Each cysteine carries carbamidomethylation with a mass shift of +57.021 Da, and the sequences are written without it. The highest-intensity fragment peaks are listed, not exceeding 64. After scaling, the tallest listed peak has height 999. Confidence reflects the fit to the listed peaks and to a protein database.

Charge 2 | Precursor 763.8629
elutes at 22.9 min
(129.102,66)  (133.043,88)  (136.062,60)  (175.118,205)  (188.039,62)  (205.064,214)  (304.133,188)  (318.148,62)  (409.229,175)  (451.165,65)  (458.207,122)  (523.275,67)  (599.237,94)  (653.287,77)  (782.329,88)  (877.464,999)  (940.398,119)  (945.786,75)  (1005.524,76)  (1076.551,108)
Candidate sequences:
* GM[+15.9949]VM[+15.9949]AQPGSINPHR - confident, 99%
Mods: oxidation on M2 and oxidation on M4
Formula: C62H103N21O20S2
Calculated mass: 1525.7130 Da
Precursor mass error: -1.1 ppm
Bond coverage: 8 of 13
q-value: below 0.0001
Protein: Elongation factor Tu (tufA, G9FI86)
Location: 300-313
Neutral mass: 1525.711 Da
Order not fixed by the main ion series: G1-M2, P7-I10, P12-H13
Peak assignments:
(129.102,66) [?]  (133.043,88) [?]  (136.062,60) [?]  (175.118,205) [y_1]  (188.039,62) [?]  (205.064,214) [b_2]  (304.133,188) [b_3]  (318.148,62) [int. VM[+15.9949]A]  (409.229,175) [y_3]  (451.165,65) [b_4]  (458.207,122) [b_5-CH4SO]  (523.275,67) [y_4]  (599.237,94) [?]  (653.287,77) [?]  (782.329,88) [?]  (877.464,999) [y_8]  (940.398,119) [?]  (945.786,75) [?]  (1005.524,76) [y_9]  (1076.551,108) [y_10]

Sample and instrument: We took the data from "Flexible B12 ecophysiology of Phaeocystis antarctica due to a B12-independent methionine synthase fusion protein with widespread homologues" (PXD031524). Sampled organism(s): Phaeocystis antarctica. Digestion was done with trypsin. Note that the instrument was Q Exactive.